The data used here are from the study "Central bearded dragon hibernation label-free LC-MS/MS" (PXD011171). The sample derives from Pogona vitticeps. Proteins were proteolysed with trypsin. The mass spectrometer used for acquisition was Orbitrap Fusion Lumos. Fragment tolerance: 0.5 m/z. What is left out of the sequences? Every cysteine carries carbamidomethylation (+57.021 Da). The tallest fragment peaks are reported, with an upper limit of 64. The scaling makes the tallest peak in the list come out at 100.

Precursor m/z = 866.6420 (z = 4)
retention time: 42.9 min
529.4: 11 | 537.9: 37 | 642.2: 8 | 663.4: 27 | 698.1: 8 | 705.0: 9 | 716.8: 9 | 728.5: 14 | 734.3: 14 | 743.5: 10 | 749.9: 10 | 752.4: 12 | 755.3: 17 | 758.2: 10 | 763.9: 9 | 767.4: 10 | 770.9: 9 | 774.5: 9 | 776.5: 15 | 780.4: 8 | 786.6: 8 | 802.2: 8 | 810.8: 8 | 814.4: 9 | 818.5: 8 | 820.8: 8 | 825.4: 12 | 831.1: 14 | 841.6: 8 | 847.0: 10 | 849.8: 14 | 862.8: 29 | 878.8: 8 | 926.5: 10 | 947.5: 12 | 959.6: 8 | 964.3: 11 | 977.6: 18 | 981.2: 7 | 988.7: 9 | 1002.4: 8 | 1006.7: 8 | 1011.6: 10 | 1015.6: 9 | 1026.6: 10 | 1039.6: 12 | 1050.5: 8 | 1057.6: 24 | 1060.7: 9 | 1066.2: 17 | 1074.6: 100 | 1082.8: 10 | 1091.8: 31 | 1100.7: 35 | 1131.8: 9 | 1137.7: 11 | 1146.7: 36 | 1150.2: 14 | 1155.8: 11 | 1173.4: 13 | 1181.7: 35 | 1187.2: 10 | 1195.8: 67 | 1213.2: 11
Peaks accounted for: [(663.4, "y5"), (776.5, "y6 +I"), (977.6, "y8 +NS"), (1074.6, "y9 +P"), (537.9, "y9 2+"), (1091.8, "y19 2+"), (1213.2, "y21 2+ +NE"), (926.5, "b8"), (1039.6, "b9 +I"), (1015.6, "b18 2+"), (1066.2, "b19 2+ +T"), (1195.8, "b21 2+ +CV"), (959.6, "y8-H2O"), (1011.6, "y18 2+ or a9")]
Call: AHKQVCSDINECESGRGTTCVPNSICINTR - probable, 90%
Modifications: only the fixed ones; Formula: C136H227N47O51S4; Precursor error: -3.1 ppm; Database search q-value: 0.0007; Species: Pogona vitticeps; Residues the ladder does not order: A1-D8, N10-E11, C12-T18, C20-V21, N23-S24, C26-R30